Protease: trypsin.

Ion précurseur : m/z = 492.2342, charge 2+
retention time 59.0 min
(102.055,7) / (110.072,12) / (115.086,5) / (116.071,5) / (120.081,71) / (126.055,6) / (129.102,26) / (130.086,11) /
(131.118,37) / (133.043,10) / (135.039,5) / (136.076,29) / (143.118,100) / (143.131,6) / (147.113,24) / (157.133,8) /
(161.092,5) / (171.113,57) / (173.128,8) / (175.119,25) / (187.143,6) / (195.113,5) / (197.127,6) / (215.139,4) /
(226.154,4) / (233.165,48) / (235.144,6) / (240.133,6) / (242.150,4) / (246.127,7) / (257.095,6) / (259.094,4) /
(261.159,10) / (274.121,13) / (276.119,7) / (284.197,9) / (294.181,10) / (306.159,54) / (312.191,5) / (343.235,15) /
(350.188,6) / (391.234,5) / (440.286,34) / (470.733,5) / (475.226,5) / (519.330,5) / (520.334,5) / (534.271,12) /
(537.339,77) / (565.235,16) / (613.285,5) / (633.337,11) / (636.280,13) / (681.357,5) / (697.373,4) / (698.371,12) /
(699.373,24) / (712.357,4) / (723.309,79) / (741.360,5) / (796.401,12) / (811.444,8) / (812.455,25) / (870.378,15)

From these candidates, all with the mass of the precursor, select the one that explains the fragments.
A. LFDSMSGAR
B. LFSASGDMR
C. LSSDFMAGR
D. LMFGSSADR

(B)

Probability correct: 0.99
Assigned peaks:
imm. F	120.081
y1	175.119
a2	233.165
b2	261.159
y5-H2O²⁺	274.121
y2	306.159
y5	565.235
y6	636.280
y7	723.309
y8	870.378
Probable co-eluting peptide: AVLC(cam)PPPVK (2+), giving y1 147.113, b2 171.113, b3 284.197, y3 343.235, y4 440.286, y5 537.339, y6 697.373